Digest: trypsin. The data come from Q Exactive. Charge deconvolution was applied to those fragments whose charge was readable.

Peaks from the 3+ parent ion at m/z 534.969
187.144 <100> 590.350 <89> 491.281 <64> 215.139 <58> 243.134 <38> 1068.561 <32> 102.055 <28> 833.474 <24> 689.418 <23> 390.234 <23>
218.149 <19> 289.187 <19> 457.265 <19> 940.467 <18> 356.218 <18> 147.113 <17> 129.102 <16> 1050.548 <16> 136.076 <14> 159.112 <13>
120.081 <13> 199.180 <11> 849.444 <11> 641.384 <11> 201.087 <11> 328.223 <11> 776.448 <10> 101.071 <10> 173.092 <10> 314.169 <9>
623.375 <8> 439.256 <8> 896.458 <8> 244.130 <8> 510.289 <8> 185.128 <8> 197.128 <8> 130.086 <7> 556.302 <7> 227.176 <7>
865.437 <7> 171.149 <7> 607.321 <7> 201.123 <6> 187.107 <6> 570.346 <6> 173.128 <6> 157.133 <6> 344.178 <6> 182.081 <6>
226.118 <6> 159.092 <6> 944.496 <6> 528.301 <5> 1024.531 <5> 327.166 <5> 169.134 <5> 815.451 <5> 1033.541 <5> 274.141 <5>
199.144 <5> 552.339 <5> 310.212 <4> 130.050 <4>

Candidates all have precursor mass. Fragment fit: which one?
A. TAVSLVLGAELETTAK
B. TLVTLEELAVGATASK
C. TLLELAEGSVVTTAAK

C, which is TLLELAEGSVVTTAAK.

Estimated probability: 99%
Peak labels: immonium E = 102.055 | y1-H2O = 129.102 | y1-NH3 = 130.086 | y1 = 147.113 | int LA-CO = 157.133 | int VV-CO = 171.149 | int TA = 173.092 | int LA = 185.128 | y4-NH3++ = 187.107 | a2 = 187.144 | b2-H2O = 197.128 | int VV = 199.144 | int LL-CO = 199.180 | int AE = 201.087 | y2-NH3 = 201.123 | b2 = 215.139 | y2 = 218.149 | int GSV-H2O = 226.118 | int LL = 227.176 | int LE = 243.134 | int GSV = 244.130 | int TTA = 274.141 | y3 = 289.187 | b3-H2O = 310.212 | int ELA = 314.169 | b3 = 328.223 | int LLE = 356.218 | y4 = 390.234 | b4-H2O = 439.256 | b4 = 457.265 | y5 = 491.281 | b5-H2O = 552.339 | b5 = 570.346 | y6 = 590.350 | b6-H2O = 623.375 | b6 = 641.384 | y7 = 689.418 | y8 = 776.448 | y9 = 833.474 | y10-H2O = 944.496 | y11 = 1033.541